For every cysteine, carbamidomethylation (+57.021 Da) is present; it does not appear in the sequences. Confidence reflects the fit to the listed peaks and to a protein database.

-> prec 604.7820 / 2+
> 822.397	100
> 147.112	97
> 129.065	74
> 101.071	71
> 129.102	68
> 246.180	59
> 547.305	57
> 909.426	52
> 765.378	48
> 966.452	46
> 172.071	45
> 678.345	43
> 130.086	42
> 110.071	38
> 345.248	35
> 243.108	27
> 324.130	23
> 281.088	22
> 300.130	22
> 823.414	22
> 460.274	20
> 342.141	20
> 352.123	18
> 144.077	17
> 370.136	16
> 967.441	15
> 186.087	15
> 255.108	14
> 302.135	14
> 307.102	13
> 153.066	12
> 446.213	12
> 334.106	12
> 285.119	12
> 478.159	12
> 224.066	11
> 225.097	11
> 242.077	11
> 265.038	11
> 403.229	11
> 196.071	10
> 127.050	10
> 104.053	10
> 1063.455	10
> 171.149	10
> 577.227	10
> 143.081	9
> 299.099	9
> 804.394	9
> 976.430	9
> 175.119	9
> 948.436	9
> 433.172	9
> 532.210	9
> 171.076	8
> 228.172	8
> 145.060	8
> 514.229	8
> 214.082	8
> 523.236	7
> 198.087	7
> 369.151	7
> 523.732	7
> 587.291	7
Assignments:
  147.11 y1
  246.18 y2
  345.25 y3
  460.27 y4
  547.31 y5
  678.35 y6
  765.38 y7
  822.40 y8
  909.43 y9
  966.45 y10
  129.07 b2
  243.11 b3
  300.13 b4
  129.10 y1-H2O
  130.09 y1-NH3
  228.17 y2-H2O
  804.39 y8-H2O
  446.21 y9-H2O++
  948.44 y10-H2O
  225.10 b3-H2O
  369.15 b5-H2O
  370.14 b5-NH3
  101.07 a2
  127.05 int. GS-H2O
  144.08 int. NG-CO
  145.06 int. GS
  172.07 int. NG
  186.09 int. AN
  302.14 int. SDV
  334.11 int. MSD
  433.17 int. MSDV
  104.05 immonium M
Putative peptide: GANGSGSMSDVVK
Certainty: 99%
Mods: none
Molecular formula: C47H81N15O20S
Theoretical neutral mass: 1207.5503 Da
Precursor error: -0.7 ppm
Matched intensity: 73%
Cleavages seen: 11 of 12
From protein: Uncharacterized protein (DASC09_026390, A0AAV5QL13)
Location: 298-310
Order taken from the database: G1-A2

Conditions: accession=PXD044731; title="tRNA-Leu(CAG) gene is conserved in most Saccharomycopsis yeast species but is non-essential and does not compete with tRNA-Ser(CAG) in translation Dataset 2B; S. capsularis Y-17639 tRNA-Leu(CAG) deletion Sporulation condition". The biological source of the sample is Saccharomycopsis capsularis. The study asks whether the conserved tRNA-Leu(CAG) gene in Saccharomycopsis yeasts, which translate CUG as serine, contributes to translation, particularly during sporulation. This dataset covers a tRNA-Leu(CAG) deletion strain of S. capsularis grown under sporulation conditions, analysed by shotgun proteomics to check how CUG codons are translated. The sample: strain: NRRL Y-17639; genotype: tRNA-Leu(CAG) deletion; material: cells; treatment: sporulation condition; medium: YM agar; time: 24 days at 25 °C. The proteins were cleaved with trypsin. The data come from Q Exactive. Processing: isotope clusters collapsed and converted to charge 1; other peaks left as measured.